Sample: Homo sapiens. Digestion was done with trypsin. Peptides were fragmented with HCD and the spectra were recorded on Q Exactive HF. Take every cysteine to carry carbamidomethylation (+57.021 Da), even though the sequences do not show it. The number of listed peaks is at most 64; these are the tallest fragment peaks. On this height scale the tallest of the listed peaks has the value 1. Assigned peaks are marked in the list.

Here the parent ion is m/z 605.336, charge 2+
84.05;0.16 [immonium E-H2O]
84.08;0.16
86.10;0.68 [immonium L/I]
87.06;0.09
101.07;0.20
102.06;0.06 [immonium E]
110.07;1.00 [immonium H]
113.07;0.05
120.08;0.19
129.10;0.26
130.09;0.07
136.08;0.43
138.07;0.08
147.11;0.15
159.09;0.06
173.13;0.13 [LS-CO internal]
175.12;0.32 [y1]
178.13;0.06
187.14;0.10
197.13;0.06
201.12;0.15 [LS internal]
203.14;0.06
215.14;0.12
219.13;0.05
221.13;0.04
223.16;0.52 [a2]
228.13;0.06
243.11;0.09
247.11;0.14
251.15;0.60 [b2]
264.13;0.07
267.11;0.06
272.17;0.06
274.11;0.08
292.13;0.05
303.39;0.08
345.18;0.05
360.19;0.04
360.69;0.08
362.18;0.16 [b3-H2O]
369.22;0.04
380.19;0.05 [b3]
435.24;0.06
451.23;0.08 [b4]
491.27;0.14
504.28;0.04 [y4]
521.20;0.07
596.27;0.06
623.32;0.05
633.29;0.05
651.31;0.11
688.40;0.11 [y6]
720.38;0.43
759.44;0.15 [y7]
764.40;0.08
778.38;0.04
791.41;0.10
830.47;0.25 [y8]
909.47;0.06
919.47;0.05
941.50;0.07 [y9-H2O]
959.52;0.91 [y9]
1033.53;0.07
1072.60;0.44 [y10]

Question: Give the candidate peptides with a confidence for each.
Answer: HLEAAALLSER (prob. 0.99)

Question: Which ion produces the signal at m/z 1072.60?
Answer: m/z 1072.60: y10, the last 10 residues (LEAAALLSER), charge 1+.